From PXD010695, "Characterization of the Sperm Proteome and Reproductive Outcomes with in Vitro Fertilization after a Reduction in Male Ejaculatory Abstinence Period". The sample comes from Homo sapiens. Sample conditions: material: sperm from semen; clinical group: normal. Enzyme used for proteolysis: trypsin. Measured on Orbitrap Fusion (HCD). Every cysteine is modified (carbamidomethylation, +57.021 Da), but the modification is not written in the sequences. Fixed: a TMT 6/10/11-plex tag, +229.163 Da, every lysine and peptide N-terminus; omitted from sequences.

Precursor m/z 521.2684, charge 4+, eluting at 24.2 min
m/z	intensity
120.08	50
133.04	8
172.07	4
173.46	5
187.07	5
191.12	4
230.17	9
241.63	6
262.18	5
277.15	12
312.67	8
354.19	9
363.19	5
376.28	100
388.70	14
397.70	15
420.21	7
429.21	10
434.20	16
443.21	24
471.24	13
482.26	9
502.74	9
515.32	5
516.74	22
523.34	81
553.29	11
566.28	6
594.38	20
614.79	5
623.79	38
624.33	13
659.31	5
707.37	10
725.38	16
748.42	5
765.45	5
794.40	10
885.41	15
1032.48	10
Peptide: HDAATCFVDAGNAFK
Reliability: secure
Modified residues: only the fixed ones
Molecular formula: C86[13C]8H142N22[15N]2O27S
Mass error: +1.9 ppm
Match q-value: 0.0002
Labelled peaks: 120.08 Imm-F, 133.04 Imm-C(cam), 172.07 GN internal, 187.07 DA internal, 230.17 intact tag, 241.63 b2++, 262.18 y2++, 277.15 b3++, 312.67 b4++, 354.19 b5-H2O++, 363.19 b5++, 376.28 y1, 434.20 b6-H2O++, 443.21 b6++, 482.26 b2, 516.74 b7++, 523.34 y2, 553.29 b3, 566.28 b8++, 594.38 y3, 614.79 b9-H2O++, 623.79 b9++, 624.33 b4, 659.31 b10++, 707.37 b5-H2O, 725.38 b5, 748.42 y5-NH3, 765.45 y5, 885.41 b6, 1032.48 b7